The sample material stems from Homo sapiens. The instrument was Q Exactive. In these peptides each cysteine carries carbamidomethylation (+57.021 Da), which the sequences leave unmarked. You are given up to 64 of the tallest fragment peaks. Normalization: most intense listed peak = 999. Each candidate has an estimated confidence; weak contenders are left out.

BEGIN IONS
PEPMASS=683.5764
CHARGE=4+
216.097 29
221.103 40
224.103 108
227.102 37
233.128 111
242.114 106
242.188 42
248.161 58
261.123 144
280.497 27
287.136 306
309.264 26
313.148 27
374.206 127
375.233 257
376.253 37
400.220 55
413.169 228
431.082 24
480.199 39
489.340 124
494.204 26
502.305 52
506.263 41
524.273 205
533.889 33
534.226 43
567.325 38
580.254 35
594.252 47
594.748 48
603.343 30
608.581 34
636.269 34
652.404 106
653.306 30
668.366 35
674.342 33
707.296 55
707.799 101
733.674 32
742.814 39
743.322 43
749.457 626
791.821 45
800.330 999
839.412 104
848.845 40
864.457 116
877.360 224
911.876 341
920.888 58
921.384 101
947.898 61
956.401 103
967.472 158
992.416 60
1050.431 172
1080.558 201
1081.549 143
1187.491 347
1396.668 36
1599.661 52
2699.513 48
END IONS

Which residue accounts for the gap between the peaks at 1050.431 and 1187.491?
The step is 137.060; histidine (H) has residue mass 137.059 and matches it.

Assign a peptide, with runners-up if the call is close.
YCRPESQEHPEADPGSAAPYLKTK 99%

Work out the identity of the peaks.
248.16 y2, 376.25 y3, 489.34 y4, 652.40 y5, 749.46 y6, 375.23 y6²⁺, 480.20 b3, 921.38 b7, 1050.43 b8, 1187.49 b9, 594.25 b9²⁺, 707.30 b11²⁺, 742.81 b12²⁺, 1599.66 b13, 800.33 b13²⁺, 533.89 b13³⁺, 848.85 b14²⁺, 877.36 b15²⁺, 920.89 b16²⁺, 956.40 b17²⁺, 791.82 b13-NH3²⁺, 911.88 b16-H2O²⁺, 947.90 b17-NH3²⁺, 216.10 int. SQ, 224.10 int. PGS-H2O, 227.10 int. PE, 233.13 int. PY-CO, 242.11 int. PGS, 242.19 int. LK, 261.12 int. PY, 287.14 int. GSAA, 313.15 int. PGSA, 374.21 int. PYL, 413.17 int. PEAD, 502.31 int. PYLK, 603.34 int. PYLKT, 534.23 b13³⁺ iso1, 594.75 b9²⁺ iso1, 743.32 b12²⁺ iso1